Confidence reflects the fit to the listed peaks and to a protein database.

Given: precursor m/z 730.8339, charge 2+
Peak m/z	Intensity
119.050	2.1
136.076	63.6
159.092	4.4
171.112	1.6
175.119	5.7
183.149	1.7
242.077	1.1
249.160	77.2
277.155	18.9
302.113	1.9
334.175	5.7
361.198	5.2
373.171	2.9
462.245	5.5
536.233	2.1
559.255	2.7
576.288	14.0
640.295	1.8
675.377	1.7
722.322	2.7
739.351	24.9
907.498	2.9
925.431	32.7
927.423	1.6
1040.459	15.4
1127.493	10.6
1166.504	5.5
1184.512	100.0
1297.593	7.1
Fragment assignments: y1 175.119 | y2 361.198 | y3 462.245 | y4 576.288 | y5 739.351 | y6 925.431 | y7 1040.459 | y8 1127.493 | y9 1184.512 | y10 1297.593 | b2 277.155 | b3 334.175 | b5 536.233 | y9-H2O 1166.504 | y10-H2O^2 640.295 | a2 249.160 | int. LG 171.112 | int. DW 302.113 | int. LGSD 373.171 | imm. Y 136.076 | imm. W 159.092
Putative IDs:
- YLGSDWYNTWR: 0.99
Modified residues: none; Formula: C69H89N17O19; Cleavages seen: 10 of 10; Protein match: Sperm microtubule inner protein 6 (SPMIP6, Q8NCR6); Location: 101-111; Neutral mass: 1459.653 Da

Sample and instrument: Derived from Homo sapiens. The spectra were recorded with HCD fragmentation.